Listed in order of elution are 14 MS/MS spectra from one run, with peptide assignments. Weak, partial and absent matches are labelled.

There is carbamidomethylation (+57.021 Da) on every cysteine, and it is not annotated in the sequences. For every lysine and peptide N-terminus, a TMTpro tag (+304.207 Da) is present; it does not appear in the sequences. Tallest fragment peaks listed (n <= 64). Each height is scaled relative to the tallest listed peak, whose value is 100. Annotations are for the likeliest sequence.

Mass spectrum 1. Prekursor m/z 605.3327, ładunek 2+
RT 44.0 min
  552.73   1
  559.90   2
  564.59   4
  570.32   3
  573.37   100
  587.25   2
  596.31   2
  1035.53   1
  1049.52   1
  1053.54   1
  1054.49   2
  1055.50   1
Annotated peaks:
1035.53 → b7
596.31 → precursor-H2O++
Potential peptides:
#1 M(ox)ENAGLVR (toss-up, 60%)

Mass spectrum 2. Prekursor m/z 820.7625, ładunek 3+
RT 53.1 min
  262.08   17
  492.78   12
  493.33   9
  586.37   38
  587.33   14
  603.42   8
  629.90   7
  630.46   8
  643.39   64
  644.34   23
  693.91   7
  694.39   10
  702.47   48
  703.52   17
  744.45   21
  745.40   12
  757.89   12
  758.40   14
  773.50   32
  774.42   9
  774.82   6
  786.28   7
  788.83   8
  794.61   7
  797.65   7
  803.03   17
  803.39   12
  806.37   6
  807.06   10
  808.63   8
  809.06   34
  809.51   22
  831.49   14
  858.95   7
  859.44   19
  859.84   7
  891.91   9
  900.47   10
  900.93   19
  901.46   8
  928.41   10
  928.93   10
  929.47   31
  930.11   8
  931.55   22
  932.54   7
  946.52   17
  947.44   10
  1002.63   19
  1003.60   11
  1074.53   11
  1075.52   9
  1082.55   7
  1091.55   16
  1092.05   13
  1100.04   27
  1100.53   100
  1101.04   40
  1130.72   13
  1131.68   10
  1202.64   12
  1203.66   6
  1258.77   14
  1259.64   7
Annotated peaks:
262.08 → y2 +SR
586.37 → y5 +PQV
643.39 → y6 +G
744.45 → y7 +T
831.49 → y8 +S
946.52 → y9 +D
1074.53 → y10 +Q
1202.64 → y11 +Q
929.47 → y18++
603.42 → b3 +ANL
702.47 → b4 +V
773.50 → b5 +A
931.55 → b7 +GT
1002.63 → b8 +A
1130.72 → b9 +Q
1258.77 → b10 +Q
629.90 → b10++
693.91 → b11++ +Q
758.40 → b12++ +Q
859.44 → b14++ +DS
1100.53 → b19++
806.37 → b13-H2O++
900.47 → b15-H2O++
587.33 → y5 13C
644.34 → y6 13C
703.52 → b4 13C
745.40 → y7 13C
774.42 → b5 13C
932.54 → b7 13C
947.44 → y9 13C
1003.60 → b8 13C
1075.52 → y10 13C
1131.68 → b9 13C
1203.66 → y11 13C
1259.64 → b10 13C
Potential peptides:
#1 ANLVAGTAQQQQDSTGPQVSR (near certain, 99%)
Source protein: histidine kinase (KY5_5722c, A0A291QG21)

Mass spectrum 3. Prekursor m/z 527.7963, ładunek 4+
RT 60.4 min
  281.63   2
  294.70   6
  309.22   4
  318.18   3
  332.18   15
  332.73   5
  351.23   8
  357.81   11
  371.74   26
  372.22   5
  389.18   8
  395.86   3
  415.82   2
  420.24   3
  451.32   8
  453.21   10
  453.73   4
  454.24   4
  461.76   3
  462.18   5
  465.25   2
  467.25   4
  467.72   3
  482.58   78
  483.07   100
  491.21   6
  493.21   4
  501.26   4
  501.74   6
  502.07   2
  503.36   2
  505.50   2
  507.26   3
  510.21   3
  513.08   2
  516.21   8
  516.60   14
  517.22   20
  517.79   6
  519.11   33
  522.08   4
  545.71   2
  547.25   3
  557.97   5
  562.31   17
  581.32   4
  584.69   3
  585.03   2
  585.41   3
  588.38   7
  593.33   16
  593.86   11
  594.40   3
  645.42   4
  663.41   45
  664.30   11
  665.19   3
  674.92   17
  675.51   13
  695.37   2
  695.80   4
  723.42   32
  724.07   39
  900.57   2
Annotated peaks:
451.32 → y1 +K
588.38 → y2 +H
351.23 → y3++ +L
593.33 → y8++
674.92 → y9++ +Y
723.42 → y10++ +P
483.07 → y10+++
516.60 → y11+++ +T
420.24 → b1 +D
491.21 → b2 +A
562.31 → b3 +A
663.41 → b4 +T
332.18 → b4++
517.22 → b7-H2O++
664.30 → b4 13C
Potential peptides:
#1 DAATPYQGAVELHK (near certain, 99%)
Source protein: Putative secreted tripeptidylaminopeptidase (KY5_0355c, A0A291Q1H4)

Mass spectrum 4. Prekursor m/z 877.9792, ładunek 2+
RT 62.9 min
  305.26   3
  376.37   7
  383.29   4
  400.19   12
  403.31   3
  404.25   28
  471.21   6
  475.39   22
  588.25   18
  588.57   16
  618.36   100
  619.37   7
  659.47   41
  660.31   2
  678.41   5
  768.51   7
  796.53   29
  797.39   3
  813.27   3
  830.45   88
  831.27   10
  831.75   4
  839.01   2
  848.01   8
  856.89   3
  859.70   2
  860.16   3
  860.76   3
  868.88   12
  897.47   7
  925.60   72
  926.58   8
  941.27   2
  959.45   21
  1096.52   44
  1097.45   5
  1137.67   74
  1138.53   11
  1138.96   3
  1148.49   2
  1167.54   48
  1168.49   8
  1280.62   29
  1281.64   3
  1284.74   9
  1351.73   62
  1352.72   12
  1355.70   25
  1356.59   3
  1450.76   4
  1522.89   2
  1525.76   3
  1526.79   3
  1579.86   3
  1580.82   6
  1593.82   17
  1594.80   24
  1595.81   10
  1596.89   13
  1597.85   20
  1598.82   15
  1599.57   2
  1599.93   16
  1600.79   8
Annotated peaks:
400.19 → y4
471.21 → y5 +A
618.36 → y6 +F
830.45 → y8 +PD
959.45 → y9 +E
1096.52 → y10 +H
1167.54 → y11 +A
1280.62 → y12 +L
1351.73 → y13 +A
404.25 → b1 +V
475.39 → b2 +A
588.25 → b3 +L
659.47 → b4 +A
796.53 → b5 +H
925.60 → b6 +E
1137.67 → b8 +PD
1284.74 → b9 +F
1355.70 → b10 +A
678.41 → b10++
1580.82 → b13 +PGA
383.29 → y4-NH3
376.37 → a1
768.51 → a5
897.47 → a6
868.88 → precursor-H2O++
619.37 → y6 13C
660.31 → b4 13C
797.39 → b5 13C
831.27 → y8 13C
926.58 → b6 13C
1097.45 → y10 13C
1138.53 → b8 13C
1168.49 → y11 13C
1281.64 → y12 13C
1352.72 → y13 13C
1356.59 → b10 13C
Potential peptides:
#1 VALAHEPDFAPGAR (near certain, 99%)
Source protein: D-alanyl-D-alanine carboxypeptidase (KY5_2683c, A0A291Q7J8)

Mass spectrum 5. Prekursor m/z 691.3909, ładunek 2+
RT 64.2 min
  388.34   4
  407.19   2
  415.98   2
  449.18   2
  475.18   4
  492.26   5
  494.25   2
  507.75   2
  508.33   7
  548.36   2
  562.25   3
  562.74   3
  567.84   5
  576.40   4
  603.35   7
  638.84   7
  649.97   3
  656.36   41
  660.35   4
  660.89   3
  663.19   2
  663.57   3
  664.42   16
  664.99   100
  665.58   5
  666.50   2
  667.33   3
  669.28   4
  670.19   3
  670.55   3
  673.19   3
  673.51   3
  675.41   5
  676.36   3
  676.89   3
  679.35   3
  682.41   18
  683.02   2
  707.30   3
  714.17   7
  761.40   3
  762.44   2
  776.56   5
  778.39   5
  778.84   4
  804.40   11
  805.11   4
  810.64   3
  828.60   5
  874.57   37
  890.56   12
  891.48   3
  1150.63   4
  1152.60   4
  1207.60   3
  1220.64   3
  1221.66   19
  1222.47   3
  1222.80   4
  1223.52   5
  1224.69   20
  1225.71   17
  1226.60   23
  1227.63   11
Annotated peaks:
492.26 → y4
707.30 → y6 +TN
449.18 → b2 +GS
562.25 → b3 +L
675.41 → b4 +L
776.56 → b5 +T
890.56 → b6 +N
1150.63 → b8 +PY
1207.60 → b9 +G
682.41 → precursor-H2O++
891.48 → b6 13C
Potential peptides:
#1 GSLLTNPYGR (very likely, 90%)
Source protein: Putative membrane-associated oxidoreductase (KY5_2033, A0A291Q5N6)

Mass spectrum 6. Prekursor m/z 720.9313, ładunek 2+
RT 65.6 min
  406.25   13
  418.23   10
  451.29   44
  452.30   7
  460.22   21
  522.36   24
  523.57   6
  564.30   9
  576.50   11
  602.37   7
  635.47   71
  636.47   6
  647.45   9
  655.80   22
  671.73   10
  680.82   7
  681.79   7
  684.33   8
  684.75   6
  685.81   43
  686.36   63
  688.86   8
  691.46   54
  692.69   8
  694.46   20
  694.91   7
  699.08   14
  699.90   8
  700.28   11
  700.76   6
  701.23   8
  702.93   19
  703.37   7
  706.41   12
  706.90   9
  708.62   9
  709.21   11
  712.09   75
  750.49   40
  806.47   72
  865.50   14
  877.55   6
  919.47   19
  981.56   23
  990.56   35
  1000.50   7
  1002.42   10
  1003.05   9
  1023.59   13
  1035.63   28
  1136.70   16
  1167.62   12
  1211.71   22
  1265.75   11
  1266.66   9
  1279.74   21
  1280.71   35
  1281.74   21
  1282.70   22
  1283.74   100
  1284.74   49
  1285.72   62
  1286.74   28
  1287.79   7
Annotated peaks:
451.29 → y1 +K
522.36 → y2 +A
635.47 → y3 +L
750.49 → y4 +D
865.50 → y5 +D
1035.63 → y7 +GL
406.25 → b1 +T
576.50 → b3 +GL
691.46 → b4 +D
806.47 → b5 +D
919.47 → b6 +L
990.56 → b7 +A
712.09 → precursor-H2O++
452.30 → y1 13C
636.47 → y3 13C
Potential peptides:
#1 TGLDDLAK (near certain, 99%)
Source protein: Putative LuxAB-like protein (Oxygenase) (KY5_2964c, A0A291Q8M7)

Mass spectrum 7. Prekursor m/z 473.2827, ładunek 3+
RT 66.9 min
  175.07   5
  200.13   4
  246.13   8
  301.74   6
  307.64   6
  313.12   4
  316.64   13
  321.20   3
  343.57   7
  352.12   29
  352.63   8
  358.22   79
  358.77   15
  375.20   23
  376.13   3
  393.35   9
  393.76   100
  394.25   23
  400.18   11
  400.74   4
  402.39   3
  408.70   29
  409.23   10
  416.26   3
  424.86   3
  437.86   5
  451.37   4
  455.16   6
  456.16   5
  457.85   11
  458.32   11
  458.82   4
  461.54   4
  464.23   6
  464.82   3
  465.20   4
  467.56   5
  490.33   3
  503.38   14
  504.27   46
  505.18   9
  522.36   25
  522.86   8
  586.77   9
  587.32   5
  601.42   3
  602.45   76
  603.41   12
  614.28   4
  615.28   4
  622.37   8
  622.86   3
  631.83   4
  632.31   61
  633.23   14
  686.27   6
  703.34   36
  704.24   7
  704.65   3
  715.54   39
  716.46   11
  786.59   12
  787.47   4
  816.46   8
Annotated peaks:
175.07 → y1 +R
246.13 → y2 +A
375.20 → y3 +E
504.27 → y4 +E
632.31 → y5 +Q
316.64 → y5++
703.34 → y6 +A
352.12 → y6++
816.46 → y7 +L
408.70 → y7++
503.38 → b2 +VV
602.45 → b3 +V
715.54 → b4 +L
786.59 → b5 +A
393.76 → b5++
457.85 → b6++ +Q
522.36 → b7++ +E
586.77 → b8++ +E
622.37 → b9++ +A
358.22 → y3-NH3 or b4++
376.13 → y3 13C
505.18 → y4 13C
603.41 → b3 13C
633.23 → y5 13C
704.24 → y6 13C
716.46 → b4 13C
787.47 → b5 13C
Potential peptides:
#1 VVVLAQEEAR (near certain, 99%)

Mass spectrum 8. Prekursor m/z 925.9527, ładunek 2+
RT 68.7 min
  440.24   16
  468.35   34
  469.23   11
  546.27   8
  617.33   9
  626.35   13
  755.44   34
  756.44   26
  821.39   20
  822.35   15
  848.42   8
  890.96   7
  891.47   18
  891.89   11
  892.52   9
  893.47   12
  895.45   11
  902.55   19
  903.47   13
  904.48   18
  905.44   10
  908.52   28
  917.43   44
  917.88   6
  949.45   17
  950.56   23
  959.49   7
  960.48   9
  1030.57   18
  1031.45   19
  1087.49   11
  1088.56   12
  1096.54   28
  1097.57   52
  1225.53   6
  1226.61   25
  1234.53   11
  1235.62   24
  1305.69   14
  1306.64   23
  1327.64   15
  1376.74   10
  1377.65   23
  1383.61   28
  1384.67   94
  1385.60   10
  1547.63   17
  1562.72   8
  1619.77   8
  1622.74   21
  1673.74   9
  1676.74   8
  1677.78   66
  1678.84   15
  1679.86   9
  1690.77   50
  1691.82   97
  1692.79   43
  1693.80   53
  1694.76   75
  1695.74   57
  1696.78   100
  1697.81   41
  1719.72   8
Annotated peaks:
546.27 → y5
617.33 → y6 +A
821.39 → y8 +GF
949.45 → y10 +GA
1096.54 → y11 +F
1225.53 → y12 +E
1383.61 → y14 +GT
468.35 → b1 +Y
626.35 → b3 +GT
755.44 → b4 +E
902.55 → b5 +F
959.49 → b6 +G
1030.57 → b7 +A
1087.49 → b8 +G
1234.53 → b9 +F
1305.69 → b10 +A
1376.74 → b11 +A
1676.74 → b14 +GQD
440.24 → a1
917.43 → precursor-H2O++
917.88 → precursor-NH3++
469.23 → b1 13C
903.47 → b5 13C
Potential peptides:
#1 YGTEFGAGFAAGQDR (near certain, 99%)
Source protein: Putative penicillin acylase (KY5_1558c, A0A291Q500)

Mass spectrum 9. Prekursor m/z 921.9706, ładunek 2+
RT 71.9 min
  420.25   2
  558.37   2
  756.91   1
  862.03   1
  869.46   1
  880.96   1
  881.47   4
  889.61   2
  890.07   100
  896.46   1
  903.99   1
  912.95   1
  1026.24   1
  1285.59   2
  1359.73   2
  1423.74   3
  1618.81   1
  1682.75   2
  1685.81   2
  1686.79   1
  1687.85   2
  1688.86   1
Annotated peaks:
558.37 → y5
1423.74 → y13
420.25 → b1 +D
896.46 → b6
1285.59 → b9 +M(ox)IE
Potential peptides:
#1 DFNSGAM(ox)IENIVGR (toss-up, 60%)

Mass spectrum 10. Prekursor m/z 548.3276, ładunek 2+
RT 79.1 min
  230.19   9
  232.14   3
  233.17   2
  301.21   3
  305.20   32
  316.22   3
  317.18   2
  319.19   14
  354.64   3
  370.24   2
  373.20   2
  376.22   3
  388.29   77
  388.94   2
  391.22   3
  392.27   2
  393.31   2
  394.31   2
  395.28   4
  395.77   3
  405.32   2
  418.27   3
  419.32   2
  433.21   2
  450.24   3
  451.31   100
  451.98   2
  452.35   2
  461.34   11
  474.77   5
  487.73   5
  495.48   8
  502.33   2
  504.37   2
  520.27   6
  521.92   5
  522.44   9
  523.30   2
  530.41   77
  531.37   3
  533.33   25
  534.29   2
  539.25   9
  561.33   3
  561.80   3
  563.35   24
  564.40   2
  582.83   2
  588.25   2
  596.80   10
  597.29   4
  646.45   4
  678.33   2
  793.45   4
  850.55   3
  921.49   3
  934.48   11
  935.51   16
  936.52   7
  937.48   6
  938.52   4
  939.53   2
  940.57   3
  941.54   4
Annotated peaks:
450.24 → y4
563.35 → y5 +L
678.33 → y6 +D
418.27 → b1 +I
533.33 → b2 +D
646.45 → b3 +L
793.45 → b4 +F
850.55 → b5 +G
921.49 → b6 +A
433.21 → y4-NH3
539.25 → precursor-H2O++
534.29 → b2 13C
564.40 → y5 13C
Potential peptides:
#1 IDLFGAR (very likely, 90%)

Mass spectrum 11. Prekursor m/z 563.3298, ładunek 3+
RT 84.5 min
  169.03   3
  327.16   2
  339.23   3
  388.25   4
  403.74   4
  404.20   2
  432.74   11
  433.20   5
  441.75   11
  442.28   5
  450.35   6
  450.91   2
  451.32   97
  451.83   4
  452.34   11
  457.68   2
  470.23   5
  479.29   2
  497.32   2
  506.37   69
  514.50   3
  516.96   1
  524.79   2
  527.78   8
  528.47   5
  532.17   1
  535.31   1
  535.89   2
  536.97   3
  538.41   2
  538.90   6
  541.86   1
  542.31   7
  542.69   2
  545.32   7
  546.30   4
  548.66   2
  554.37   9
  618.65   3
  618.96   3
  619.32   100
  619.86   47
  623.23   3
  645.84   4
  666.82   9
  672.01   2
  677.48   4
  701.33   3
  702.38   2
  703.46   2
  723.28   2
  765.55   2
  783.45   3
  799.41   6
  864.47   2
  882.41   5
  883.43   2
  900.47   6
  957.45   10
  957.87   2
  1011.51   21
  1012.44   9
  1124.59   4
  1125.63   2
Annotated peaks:
451.32 → y1 +K
677.48 → y3 +LL
339.23 → y3++
403.74 → y4++ +E
618.96 → y8++
783.45 → b4
882.41 → b5 +V
441.75 → b5++
1011.51 → b6 +E
506.37 → b6++
1124.59 → b7 +L
432.74 → b5-H2O++
883.43 → b5 13C
1012.44 → b6 13C
1125.63 → b7 13C
Potential peptides:
#1 FDESVELLK (near certain, 99%)
Source protein: Glutamyl-tRNA(Gln) amidotransferase subunit A (gatA, A0ABY3WLT0)

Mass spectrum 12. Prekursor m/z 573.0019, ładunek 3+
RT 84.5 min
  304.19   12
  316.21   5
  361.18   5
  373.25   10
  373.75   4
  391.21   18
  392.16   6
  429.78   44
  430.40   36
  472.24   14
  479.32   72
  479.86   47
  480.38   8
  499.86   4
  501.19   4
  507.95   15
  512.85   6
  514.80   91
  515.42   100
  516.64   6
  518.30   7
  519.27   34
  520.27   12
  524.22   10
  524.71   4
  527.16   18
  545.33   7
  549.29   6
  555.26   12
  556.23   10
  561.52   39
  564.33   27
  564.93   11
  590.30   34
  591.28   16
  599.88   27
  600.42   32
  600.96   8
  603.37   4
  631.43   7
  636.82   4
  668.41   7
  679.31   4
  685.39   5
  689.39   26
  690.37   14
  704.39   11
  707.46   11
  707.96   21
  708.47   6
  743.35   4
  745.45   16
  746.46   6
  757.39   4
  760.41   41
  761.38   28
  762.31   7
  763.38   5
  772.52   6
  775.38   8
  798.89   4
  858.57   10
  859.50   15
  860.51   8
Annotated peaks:
304.19 → y2 +ER
391.21 → y3 +S
519.27 → y4 +Q
590.30 → y5 +A
689.39 → y6 +V
760.41 → y7 +A
859.50 → y8 +V
430.40 → y8++
631.43 → b3 +NLV
745.45 → b4 +N
858.57 → b5 +L
479.32 → b6++ +V
514.80 → b7++ +A
564.33 → b8++ +V
599.88 → b9++ +A
707.46 → b11++ +QS
743.35 → y7-NH3
603.37 → a3
373.25 → y3-H2O or b4++
392.16 → y3 13C
520.27 → y4 13C
591.28 → y5 13C
690.37 → y6 13C
746.46 → b4 13C
860.51 → y8 13C
Potential peptides:
#1 NLVNLVAVAQSER (near certain, 99%)
Source protein: Chaperone protein DnaK (KY5_6294c, A0A291QIA0)

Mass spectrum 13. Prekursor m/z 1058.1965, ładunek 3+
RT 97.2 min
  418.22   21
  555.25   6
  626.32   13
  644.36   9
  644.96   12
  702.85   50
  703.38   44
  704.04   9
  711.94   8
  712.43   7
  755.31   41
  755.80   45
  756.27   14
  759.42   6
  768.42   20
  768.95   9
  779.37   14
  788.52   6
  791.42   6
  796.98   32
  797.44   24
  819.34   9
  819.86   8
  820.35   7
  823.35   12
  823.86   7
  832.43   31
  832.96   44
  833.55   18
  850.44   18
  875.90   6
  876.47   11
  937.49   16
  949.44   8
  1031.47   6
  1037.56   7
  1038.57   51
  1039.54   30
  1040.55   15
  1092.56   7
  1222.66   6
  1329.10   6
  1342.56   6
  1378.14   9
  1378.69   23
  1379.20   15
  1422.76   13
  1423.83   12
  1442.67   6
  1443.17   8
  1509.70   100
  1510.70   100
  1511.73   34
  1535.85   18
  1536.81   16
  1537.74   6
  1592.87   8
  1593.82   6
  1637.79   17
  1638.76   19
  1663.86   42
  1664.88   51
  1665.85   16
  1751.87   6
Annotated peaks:
418.22 → y4
779.37 → y7 +DFV
850.44 → y8 +A
949.44 → y9 +V
1509.70 → y14
755.80 → y14++
1637.79 → y16 +GA
819.34 → y16++
875.90 → y17++ +L
937.49 → b5
1038.57 → b6 +T
1222.66 → b8 +PS
1422.76 → b10 +TV
711.94 → b10++
1535.85 → b11 +L
768.42 → b11++
1592.87 → b12 +G
796.98 → b12++
1663.86 → b13 +A
832.43 → b13++
1378.14 → y26++ or b23++
1039.54 → b6 13C
1423.83 → b10 13C
1510.70 → y14 13C
1536.81 → b11 13C
1593.82 → b12 13C
1638.76 → y16 13C
1664.88 → b13 13C
Potential peptides:
#1 IEQFDTPSTVLGAPANDYVADFVGADR (very likely, 90%)
Source protein: ABC-type quaternary amine transporter (KY5_4461c, A0A291QCP8)

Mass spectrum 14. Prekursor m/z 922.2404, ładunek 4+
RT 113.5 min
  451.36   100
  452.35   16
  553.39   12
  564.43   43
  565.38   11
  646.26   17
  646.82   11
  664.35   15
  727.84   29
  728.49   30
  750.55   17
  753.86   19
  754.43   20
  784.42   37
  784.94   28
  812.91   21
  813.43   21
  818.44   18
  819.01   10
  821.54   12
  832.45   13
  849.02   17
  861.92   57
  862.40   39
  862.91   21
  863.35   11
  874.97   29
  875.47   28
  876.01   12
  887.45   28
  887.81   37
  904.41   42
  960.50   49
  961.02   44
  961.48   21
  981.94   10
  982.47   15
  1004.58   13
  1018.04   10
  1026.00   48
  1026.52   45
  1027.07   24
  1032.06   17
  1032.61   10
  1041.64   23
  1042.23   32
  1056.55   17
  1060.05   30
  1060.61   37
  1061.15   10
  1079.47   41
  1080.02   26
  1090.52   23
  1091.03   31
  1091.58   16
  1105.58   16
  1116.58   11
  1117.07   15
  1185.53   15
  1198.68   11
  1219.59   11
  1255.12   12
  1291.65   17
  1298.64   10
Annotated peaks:
451.36 → y1 +K
564.43 → y2 +L
750.55 → y4 +DA
821.54 → y5 +A
818.44 → y13++
874.97 → y14++ +I
982.47 → y16++ +TL
1032.06 → y17++ +V
1060.05 → y18++ +G
1117.07 → y19++ +I
664.35 → b3 +LMD
832.45 → b5 +PA
1004.58 → b7 +TA
1105.58 → b8 +T
1291.65 → b10 +GE
1026.00 → b17++
1091.03 → b18++ +E
960.50 → b16-H2O++
646.26 → b3-H2O or b10++
452.35 → y1 13C
565.38 → y2 13C
Potential peptides:
#1 LMDPATATGEYIGVTLIEGEAADELADALK (near certain, 99%)
Source protein: Putative nucleotide sugar-1-phosphate transferase (KY5_7127, A0A291QL22)

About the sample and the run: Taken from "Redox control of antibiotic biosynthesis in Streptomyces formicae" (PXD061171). Material from Streptomyces formicae was analysed. Conditions of this sample: material: whole-cell biomass; medium: SFM agar; time: 5 days growth. Protein cleavage by trypsin. The instrument was Orbitrap Eclipse, and the fragmentation method was CID. Expect fragment mass errors of up to 0.5 m/z.